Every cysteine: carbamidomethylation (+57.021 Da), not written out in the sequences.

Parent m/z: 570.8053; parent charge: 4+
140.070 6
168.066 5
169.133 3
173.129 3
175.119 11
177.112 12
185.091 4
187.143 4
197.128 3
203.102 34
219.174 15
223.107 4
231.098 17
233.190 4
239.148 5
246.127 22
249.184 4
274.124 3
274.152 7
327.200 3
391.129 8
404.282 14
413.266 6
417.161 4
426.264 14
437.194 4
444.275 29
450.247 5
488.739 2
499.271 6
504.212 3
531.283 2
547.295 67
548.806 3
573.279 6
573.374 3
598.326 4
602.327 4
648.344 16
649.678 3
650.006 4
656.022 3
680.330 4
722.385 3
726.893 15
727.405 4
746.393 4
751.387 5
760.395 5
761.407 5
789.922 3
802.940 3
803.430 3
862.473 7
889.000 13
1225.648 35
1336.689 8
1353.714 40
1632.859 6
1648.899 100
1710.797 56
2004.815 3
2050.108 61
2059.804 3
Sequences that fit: no reliable match
Measured neutral mass: 2279.192 Da

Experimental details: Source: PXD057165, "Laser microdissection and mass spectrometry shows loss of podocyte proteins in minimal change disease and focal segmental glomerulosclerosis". The material is from Homo sapiens. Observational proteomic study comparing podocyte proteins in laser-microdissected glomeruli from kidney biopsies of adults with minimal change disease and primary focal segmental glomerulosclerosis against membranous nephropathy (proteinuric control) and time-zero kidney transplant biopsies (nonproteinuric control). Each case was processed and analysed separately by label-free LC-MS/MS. Experimental condition: material: kidney glomeruli (laser-microdissected, FFPE biopsy); clinical group: membranous nephropathy. Protein cleavage by trypsin. Data were collected on Q Exactive.